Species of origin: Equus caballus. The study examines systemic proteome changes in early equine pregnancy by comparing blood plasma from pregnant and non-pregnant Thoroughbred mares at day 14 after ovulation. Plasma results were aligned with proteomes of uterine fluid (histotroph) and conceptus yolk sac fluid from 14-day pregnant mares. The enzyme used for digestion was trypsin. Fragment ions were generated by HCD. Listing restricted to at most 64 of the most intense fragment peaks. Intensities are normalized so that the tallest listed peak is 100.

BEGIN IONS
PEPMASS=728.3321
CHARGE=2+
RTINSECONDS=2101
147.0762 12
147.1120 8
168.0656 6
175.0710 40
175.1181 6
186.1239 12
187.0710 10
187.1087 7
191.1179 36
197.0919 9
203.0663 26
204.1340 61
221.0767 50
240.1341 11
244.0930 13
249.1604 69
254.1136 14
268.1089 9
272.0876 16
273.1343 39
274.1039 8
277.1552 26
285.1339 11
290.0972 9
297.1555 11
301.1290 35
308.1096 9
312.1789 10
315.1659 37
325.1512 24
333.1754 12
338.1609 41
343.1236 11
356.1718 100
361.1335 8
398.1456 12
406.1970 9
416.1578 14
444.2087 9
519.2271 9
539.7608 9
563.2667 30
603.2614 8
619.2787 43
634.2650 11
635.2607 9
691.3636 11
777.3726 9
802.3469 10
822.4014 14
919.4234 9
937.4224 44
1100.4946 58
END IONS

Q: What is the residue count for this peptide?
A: Number of residues: 12.

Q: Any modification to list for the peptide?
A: Modifications to report: none.

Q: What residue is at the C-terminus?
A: Lysine, symbol K.

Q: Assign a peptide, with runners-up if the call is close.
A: AFHYDMKTEEGK - confident, 99%

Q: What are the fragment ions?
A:
* 356.17 = b3
* 204.13 = y2
* 1100.49 = y9
* 937.42 = y8
* 619.28 = y10^2+
* 338.16 = b3-H2O
* 273.13 = int(HY-CO)
* 315.17 = y3-H2O
* 191.12 = a2
* 301.13 = int(HY)
* 563.27 = y5
* 822.40 = y7
* 416.16 = int(HYD)
* 186.12 = y2-H2O
* 333.18 = y3
* 285.13 = int(FH)
* 691.36 = y6
* 634.27 = b5
* 187.07 = int(EG)
* 444.21 = y4-H2O
* 519.23 = b4
* 919.42 = y8-H2O
* 147.11 = y1
* 187.11 = y2-NH3

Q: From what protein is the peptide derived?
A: Pantetheinase (VNN1, F6Z129), residues 288 to 299.

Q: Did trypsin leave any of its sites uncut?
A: 1; cleavage was missed after K7.

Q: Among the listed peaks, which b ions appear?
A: b3, b4 and b5.